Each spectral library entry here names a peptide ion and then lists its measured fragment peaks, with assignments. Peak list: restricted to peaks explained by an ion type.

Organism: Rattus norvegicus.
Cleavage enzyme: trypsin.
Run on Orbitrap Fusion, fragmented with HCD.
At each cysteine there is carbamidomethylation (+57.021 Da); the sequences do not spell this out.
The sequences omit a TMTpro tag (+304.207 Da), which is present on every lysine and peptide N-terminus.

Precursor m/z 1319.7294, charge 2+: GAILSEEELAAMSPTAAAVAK
181.097/0.04 "internal-PT-18"
199.108/0.03 "internal-PT"
252.134/0.06 "internal-PTA-18"
259.092/0.07 "internal-EE"
270.145/0.04 "internal-PTA"
305.215/0.37 "whole tag"
313.187/0.04 "internal-AAAV"
341.182/0.10 "internal-PTAA"
346.124/0.03 "internal-SEE"
362.236/0.33 "b1"
405.278/0.17 "a2"
412.219/0.12 "internal-PTAAA"
433.273/0.82 "b2"
451.320/0.99 "y1"
475.167/0.04 "internal-SEEE"
504.347/0.03 "y2-18"
511.287/0.06 "internal-PTAAAV"
518.362/0.22 "a3"
522.357/1.00 "y2"
546.357/1.00 "b3"
621.425/0.50 "y3"
631.446/0.09 "a4"
659.441/0.70 "b4"
692.462/0.42 "y4"
718.480/0.04 "a5"
728.463/0.09 "b5-18"
746.473/0.28 "b5"
763.500/0.25 "y5"
834.537/0.16 "y6"
847.522/0.07 "a6"
857.506/0.08 "b6-18"
875.516/0.37 "b6"
976.563/0.06 "a7"
1004.559/0.29 "b7"
1032.637/0.40 "y8"
1105.605/0.10 "a8"
1119.669/0.23 "y9"
1133.600/0.64 "b8"
1218.692/0.05 "a9"
1246.685/0.44 "b9"
1250.709/0.10 "y10"
1299.709/0.04 "b10-18"
1317.721/0.39 "b10"
1321.746/0.10 "y11"
1388.760/0.30 "b11"
1392.783/0.07 "y12"
1505.869/0.03 "y13"
1519.801/0.07 "b12"
1588.823/0.05 "b13-18"
1606.835/0.05 "b13"
Confidence: 99%

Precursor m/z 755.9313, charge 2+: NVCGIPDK
305.214/0.30 "whole tag"
317.128/0.03 "internal-VCG"
391.262/0.05 "a1"
419.257/0.43 "b1"
451.320/0.60 "y1"
490.331/0.12 "a2"
518.326/0.19 "b2"
566.347/0.04 "y2"
650.362/0.07 "a3"
661.330/0.03 "b3-17"
663.399/1.00 "y3"
678.356/0.18 "b3"
735.378/0.52 "b4"
776.484/0.03 "y4"
820.467/0.32 "a5"
833.505/0.07 "y5"
848.462/0.47 "b5"
993.536/0.06 "y6"
1060.542/0.06 "b7"
1092.600/0.05 "y7"
Confidence: 99%